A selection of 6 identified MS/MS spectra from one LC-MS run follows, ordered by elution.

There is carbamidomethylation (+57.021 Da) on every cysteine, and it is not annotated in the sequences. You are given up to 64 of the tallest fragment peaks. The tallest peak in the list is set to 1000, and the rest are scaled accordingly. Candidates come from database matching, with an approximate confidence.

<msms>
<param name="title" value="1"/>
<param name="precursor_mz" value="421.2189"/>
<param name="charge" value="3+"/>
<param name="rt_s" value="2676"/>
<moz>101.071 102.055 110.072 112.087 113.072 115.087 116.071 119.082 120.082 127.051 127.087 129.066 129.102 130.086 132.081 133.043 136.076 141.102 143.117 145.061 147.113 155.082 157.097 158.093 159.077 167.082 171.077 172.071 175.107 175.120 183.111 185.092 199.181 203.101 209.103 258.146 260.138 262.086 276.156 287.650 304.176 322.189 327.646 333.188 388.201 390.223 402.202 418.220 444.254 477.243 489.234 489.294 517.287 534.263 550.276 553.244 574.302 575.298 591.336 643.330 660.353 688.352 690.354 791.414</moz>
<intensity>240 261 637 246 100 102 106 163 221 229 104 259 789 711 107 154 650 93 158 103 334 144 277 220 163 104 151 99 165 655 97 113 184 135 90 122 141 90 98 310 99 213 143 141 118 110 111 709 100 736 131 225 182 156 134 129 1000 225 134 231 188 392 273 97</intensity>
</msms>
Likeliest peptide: RFNVGNPGSGTR
Estimated probability: 99%
Fragment matches: 175.120 (y(1)); 333.188 (y(3)); 477.243 (y(5)); 287.650 (y(6)^2); 304.176 (b(2)); 418.220 (b(3)); 517.287 (b(4)); 688.352 (b(6)); 158.093 (y(1)-17); 390.223 (a(3)); 489.294 (a(4)); 660.353 (a(6)); 112.087 (Imm-R-17); 120.082 (Imm-F)

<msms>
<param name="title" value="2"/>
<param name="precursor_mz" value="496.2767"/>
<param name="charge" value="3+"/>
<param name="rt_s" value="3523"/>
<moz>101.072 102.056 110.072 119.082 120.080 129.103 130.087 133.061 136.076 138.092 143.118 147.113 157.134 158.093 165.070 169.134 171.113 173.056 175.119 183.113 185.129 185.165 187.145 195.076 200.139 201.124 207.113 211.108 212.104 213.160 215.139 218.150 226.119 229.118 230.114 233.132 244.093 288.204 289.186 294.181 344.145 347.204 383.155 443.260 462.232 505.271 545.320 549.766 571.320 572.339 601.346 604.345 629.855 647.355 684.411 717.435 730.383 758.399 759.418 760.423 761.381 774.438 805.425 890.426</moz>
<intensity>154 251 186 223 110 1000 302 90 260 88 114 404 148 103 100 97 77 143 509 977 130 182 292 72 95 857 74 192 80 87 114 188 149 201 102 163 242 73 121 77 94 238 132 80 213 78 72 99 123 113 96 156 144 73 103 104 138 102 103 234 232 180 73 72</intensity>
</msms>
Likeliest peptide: EVDGALKDKELAAK
Estimated probability: 90%
Fragment matches: 147.113 (y(1)); 218.150 (y(2)); 289.186 (y(3)); 774.438 (y(7)); 572.339 (y(11)^2); 629.855 (y(12)^2); 229.118 (b(2)); 344.145 (b(3)); 129.103 (y(1)-18); 130.087 (y(1)-17); 200.139 (y(2)-18); 443.260 (y(8)-17^2); 211.108 (b(2)-18); 383.155 (b(4)-18); 102.056 (a(1)); 201.124 (a(2)); 244.093 (int. DGA)

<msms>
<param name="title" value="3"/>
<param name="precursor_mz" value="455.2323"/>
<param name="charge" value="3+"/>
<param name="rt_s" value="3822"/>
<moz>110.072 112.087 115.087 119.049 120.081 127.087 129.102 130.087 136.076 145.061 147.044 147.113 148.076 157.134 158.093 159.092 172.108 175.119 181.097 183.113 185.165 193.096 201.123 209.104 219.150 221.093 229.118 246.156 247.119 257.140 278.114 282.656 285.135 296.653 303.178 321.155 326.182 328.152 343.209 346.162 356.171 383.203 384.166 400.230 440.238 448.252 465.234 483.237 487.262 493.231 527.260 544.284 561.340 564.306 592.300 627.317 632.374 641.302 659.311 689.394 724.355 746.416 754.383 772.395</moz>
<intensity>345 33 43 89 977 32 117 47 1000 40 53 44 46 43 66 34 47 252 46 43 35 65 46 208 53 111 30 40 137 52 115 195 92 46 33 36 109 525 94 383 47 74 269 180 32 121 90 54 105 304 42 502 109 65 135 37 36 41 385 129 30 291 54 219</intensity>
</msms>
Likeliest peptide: HAHFVLDGSGPAR
Estimated probability: 99%
Fragment matches: 175.119 (y(1)); 246.156 (y(2)); 343.209 (y(3)); 172.108 (y(3)^2); 400.230 (y(4)); 487.262 (y(5)); 544.284 (y(6)); 659.311 (y(7)); 772.395 (y(8)); 209.104 (b(2)); 346.162 (b(3)); 493.231 (b(4)); 247.119 (b(4)^2); 592.300 (b(5)); 296.653 (b(5)^2); 158.093 (y(1)-17); 326.182 (y(3)-17); 383.203 (y(4)-17); 527.260 (y(6)-17); 641.302 (y(7)-18); 321.155 (y(7)-18^2); 754.383 (y(8)-18); 328.152 (b(3)-18); 465.234 (a(4)); 564.306 (a(5)); 145.061 (int. GS); 201.123 (int. LD-28); 229.118 (int. LD); 257.140 (int. HF-28); 285.135 (int. HF); 356.171 (int. AHF); 110.072 (Imm-H); 112.087 (Imm-R-17); 120.081 (Imm-F)
Probable second peptide in the scan: YGGALSSVR [z=2] - 221.093 (b(2)); 278.114 (b(3)); 448.252 (y(4)); 561.340 (y(5)); 632.374 (y(6)); 689.394 (y(7)); 746.416 (y(8))

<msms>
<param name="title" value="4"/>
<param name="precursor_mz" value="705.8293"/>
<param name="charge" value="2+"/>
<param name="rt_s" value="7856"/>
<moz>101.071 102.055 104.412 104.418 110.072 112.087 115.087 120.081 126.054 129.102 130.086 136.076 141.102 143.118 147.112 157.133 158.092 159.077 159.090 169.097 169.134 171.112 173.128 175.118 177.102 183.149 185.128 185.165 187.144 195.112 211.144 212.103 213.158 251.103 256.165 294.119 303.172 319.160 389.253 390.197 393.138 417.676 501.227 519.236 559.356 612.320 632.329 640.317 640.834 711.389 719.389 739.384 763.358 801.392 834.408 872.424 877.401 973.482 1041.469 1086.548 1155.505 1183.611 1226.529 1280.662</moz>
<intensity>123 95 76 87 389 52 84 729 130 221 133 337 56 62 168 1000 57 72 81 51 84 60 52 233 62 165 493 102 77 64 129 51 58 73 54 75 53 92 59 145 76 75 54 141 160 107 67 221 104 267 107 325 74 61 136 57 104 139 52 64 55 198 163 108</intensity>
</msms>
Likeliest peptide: AIADYNMIEAGDK
Estimated probability: 99%
Fragment matches: 147.112 (y(1)); 319.160 (y(3)); 390.197 (y(4)); 519.236 (y(5)); 632.329 (y(6)); 763.358 (y(7)); 877.401 (y(8)); 1155.505 (y(10)); 1226.529 (y(11)); 185.128 (b(2)); 256.165 (b(3)); 129.102 (y(1)-18); 130.086 (y(1)-17); 501.227 (y(5)-18); 157.133 (a(2)); 393.138 (int. DYN); 102.055 (Imm-E); 136.076 (Imm-Y)
Probable second peptide in the scan: NRSPNAVPPPLTATYYAQR [z=3] - 175.118 (y(1)); 640.317 (b(6)); 739.384 (b(7)); 872.424 (y(7)); 1086.548 (y(9)); 1183.611 (y(10)); 1280.662 (y(11))

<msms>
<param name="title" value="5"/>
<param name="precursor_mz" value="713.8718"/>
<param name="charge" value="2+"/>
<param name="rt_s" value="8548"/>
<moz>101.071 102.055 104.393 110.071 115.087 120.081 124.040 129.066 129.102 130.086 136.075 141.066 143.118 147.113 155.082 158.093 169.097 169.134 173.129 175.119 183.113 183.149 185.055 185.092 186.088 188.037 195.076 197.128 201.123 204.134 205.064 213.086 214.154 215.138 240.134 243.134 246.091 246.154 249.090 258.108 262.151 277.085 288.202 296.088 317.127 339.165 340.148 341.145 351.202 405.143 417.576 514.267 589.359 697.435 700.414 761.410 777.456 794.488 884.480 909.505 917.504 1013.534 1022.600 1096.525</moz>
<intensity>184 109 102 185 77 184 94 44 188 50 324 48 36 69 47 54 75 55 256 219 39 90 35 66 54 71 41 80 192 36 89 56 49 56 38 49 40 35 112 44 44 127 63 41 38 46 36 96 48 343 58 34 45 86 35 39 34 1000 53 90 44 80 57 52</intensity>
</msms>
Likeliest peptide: M(ox)EQIDPPALAVAR
Estimated probability: 99%
Fragment matches: 175.119 (y(1)); 246.154 (y(2)); 697.435 (y(7)); 794.488 (y(8)); 1022.600 (y(10)); 277.085 (b(2)); 405.143 (b(3)); 158.093 (y(1)-17); 777.456 (y(8)-17); 213.086 (b(2)-64); 341.145 (b(3)-64); 249.090 (a(2)); 101.071 (Imm-Q); 102.055 (Imm-E)

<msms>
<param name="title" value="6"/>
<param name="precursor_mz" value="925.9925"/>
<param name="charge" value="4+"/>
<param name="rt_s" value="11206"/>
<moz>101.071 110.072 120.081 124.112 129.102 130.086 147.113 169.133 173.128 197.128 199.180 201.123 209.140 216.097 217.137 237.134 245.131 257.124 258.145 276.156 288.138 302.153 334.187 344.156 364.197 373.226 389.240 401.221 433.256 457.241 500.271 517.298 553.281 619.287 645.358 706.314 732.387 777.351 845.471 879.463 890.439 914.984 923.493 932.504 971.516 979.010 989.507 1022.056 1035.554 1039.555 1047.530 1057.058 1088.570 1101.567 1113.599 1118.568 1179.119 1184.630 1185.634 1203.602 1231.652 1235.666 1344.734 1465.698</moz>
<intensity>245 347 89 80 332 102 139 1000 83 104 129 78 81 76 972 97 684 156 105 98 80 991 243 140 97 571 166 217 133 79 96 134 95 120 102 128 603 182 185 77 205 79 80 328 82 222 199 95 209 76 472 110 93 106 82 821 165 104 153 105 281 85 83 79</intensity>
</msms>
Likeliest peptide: LMGVPVHVNIEEIRKPETDAQLIADSISQQLEK
Estimated probability: 99%
Fragment matches: 147.113 (y(1)); 276.156 (y(2)); 389.240 (y(3)); 517.298 (y(4)); 645.358 (y(5)); 732.387 (y(6)); 845.471 (y(7)); 932.504 (y(8)); 1047.530 (y(9)); 1118.568 (y(10)); 1231.652 (y(11)); 1344.734 (y(12)); 1035.554 (y(27)^3); 245.131 (b(2)); 302.153 (b(3)); 401.221 (b(4)); 1022.056 (b(18)^2); 1179.119 (b(21)^2); 1235.666 (b(22)^2); 129.102 (y(1)-18); 130.086 (y(1)-17); 258.145 (y(2)-18); 500.271 (y(4)-17); 217.137 (a(2)); 373.226 (a(4)); 169.133 (int. VP-28); 173.128 (int. SI-28); 197.128 (int. VP); 201.123 (int. SI); 209.140 (int. VH-28); 216.097 (int. SQ); 237.134 (int. VH); 257.124 (int. QQ); 288.138 (int. MGV); 334.187 (int. PVH); 344.156 (int. SQQ); 433.256 (int. VPVH); 457.241 (int. ISQQ); 101.071 (Imm-Q); 110.072 (Imm-H)

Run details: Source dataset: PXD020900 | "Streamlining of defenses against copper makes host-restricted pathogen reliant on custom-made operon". In terms of species, the sample is from Bordetella bronchiseptica. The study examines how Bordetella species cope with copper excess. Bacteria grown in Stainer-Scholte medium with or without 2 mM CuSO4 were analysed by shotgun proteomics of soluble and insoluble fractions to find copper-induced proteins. The proteins had been digested by trypsin. Recorded on Q Exactive.